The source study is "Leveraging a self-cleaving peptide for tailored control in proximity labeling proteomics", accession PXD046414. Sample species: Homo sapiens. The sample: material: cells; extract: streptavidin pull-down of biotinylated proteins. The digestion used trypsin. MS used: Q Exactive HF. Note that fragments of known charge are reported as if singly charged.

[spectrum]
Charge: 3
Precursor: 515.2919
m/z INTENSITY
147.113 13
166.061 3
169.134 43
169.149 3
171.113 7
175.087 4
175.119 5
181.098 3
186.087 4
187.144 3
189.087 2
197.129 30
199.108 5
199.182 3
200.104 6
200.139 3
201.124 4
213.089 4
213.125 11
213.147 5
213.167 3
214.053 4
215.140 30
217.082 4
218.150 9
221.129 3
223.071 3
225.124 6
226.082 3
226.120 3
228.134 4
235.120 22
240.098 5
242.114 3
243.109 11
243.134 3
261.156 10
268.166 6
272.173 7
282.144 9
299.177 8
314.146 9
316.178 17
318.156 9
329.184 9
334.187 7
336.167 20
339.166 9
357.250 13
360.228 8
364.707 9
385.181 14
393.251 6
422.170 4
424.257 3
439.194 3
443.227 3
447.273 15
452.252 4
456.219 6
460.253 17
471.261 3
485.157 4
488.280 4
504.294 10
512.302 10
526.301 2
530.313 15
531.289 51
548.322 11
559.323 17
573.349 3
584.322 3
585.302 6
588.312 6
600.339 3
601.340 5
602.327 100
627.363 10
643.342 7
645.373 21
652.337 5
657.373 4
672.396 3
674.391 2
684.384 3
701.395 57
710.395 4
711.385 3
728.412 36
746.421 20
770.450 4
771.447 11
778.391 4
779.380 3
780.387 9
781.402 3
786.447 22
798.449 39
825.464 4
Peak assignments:
147.113	y1 +K
218.150	y2 +A
460.253	y4 +NQ
531.289	y5 +A
602.327	y6 +A
701.395	y7 +V
798.449	y8 +P
199.108	b2 +TP
336.167	b3 +H
645.373	b6 +PVL
746.421	b7 +T
200.139	y2-H2O
201.124	y2-NH3
329.184	y3-NH3
443.227	y4-NH3
585.302	y6-NH3
181.098	b2-H2O
318.156	b3-H2O
627.363	b6-H2O
728.412	b7-H2O
364.707	b7-H2O^2+
825.464	b8-H2O
171.113	a2
169.134	int(PV-CO)
186.087	int(AN)
187.144	int(LT-CO)
197.129	int(PV)
200.104	int(QA)
215.140	int(LT)
235.120	int(PH)
243.109	int(NQ)
268.166	int(PVA)
314.146	int(ANQ)
334.187	int(HPV)
385.181	int(AANQ)
447.273	int(HPVL)
ID: TPHPVLTPVAANQAK [99%]
Elemental formula: C69H114N20O20
Intensity explained: 64%
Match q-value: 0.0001
Order not shown by the fragments: T1-P2, P4-L6, N12-Q13